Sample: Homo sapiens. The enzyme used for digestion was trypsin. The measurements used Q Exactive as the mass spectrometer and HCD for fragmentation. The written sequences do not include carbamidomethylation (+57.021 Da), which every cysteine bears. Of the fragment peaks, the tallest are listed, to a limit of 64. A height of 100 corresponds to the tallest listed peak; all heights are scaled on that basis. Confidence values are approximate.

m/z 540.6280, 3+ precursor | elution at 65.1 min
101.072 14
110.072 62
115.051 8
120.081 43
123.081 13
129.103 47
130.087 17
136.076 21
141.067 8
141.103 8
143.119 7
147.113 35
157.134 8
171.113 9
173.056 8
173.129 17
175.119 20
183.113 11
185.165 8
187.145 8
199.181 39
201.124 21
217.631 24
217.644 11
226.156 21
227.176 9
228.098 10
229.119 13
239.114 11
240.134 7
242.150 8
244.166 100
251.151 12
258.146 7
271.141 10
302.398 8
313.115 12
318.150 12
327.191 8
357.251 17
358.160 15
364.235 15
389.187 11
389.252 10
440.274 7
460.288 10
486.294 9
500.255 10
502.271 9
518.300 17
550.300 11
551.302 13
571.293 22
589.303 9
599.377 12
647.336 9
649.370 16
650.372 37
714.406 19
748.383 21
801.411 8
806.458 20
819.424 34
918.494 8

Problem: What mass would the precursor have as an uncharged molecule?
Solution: M = (m/z − 1.00728) × 3 = 1618.862 Da.

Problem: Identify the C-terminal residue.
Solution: Lysine [K].

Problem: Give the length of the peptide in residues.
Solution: A total of 14 residues.

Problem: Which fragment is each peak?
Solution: y1-H2O+ at 129.10; y1+ at 147.11; y6+ at 819.42; b6-H2O+ at 571.29; y5+ at 748.38; y1-NH3+ at 130.09; y3+ at 518.30; b3+ at 318.15; b4+ at 389.19; y4+ at 647.34; b5+ at 502.27; b6+ at 589.30; y7+ at 918.49; y6-H2O+ at 801.41; b2-CH4SO+ at 141.07; internal-GLA at 242.15; y2-H2O+ at 258.15

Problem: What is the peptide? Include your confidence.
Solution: M(+15.99)GLAISLVATEK(+114.04)EK (prob. 99%)

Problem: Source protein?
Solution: ATP-dependent RNA helicase DDX1 (DDX1, Q92499), residues 612 to 625.

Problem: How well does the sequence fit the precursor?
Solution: The error is +1.3 ppm relative to the theoretical m/z of 540.6273.